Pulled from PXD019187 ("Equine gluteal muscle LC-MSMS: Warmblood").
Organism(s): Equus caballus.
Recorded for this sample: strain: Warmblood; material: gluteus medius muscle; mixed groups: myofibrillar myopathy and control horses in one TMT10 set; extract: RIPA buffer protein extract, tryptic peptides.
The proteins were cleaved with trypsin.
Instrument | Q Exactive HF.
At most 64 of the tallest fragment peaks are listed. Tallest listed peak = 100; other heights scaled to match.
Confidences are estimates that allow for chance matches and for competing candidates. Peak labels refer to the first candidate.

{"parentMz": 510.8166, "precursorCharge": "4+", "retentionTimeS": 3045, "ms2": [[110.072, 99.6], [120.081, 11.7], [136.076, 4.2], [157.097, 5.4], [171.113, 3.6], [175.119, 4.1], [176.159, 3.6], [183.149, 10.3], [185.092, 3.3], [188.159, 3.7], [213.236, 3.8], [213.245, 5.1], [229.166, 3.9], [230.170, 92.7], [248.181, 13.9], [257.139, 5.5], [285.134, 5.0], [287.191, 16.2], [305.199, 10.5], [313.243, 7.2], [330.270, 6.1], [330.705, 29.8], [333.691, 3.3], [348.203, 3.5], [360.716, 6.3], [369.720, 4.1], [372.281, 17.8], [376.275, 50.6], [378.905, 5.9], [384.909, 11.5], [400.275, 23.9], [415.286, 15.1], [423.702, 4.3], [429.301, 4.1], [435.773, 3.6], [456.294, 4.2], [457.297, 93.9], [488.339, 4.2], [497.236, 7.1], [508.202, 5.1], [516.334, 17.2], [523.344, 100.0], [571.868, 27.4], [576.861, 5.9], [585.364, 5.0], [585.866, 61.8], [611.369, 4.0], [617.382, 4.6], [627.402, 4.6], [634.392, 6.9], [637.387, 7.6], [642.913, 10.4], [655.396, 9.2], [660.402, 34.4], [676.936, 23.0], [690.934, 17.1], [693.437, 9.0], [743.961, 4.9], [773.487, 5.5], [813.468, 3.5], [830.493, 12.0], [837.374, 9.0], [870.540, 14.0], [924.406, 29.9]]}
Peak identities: {"376.275": "y1 +K(tmt)", "523.344": "y2 +F", "660.402": "y3 +H", "330.705": "y3++", "773.487": "y4 +L", "870.540": "y5 +P", "435.773": "y5++", "642.913": "y7++ +GK(tmt)", "693.437": "y8++ +T", "743.961": "y9++ +T", "585.364": "y12+++ +IGP", "287.191": "b1 +(tmt)-G", "400.275": "b2 +I", "457.297": "b3 +G", "655.396": "b5 +PT", "813.468": "b7 +TG", "585.866": "b8++ +K(tmt)", "634.392": "b9++ +P", "690.934": "b10++ +L", "637.387": "b5-H2O", "576.861": "b8-H2O++", "372.281": "a2", "429.301": "a3", "627.402": "a5", "171.113": "int(IG)", "257.139": "int(HF-CO)", "285.134": "int(HF)", "348.203": "int(PLH)", "415.286": "int(GK(tmt))", "516.334": "int(TGK(tmt))", "617.382": "int(TTGK(tmt))", "110.072": "imm. H", "120.081": "imm. F", "230.170": "intact tag"}
Putative peptide: (tmt)-GIGPTTGK(tmt)PLHFK(tmt) [99%]
Mods: a TMT 6/10/11-plex tag on the N-terminus, a TMT 6/10/11-plex tag on K8 and a TMT 6/10/11-plex tag on K13
Formula: C87[13C]12H161N20[15N]3O22
Monoisotopic mass: 2039.2500 Da
Bond coverage: 12 of 12
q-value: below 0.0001
Protein match: Peptidyl-prolyl cis-trans isomerase D (PPID, F7DFM9)
Position in protein: 57-69
Organism: Equus caballus
Precursor neutral mass: 2039.237 Da
Stretches of unproven order: none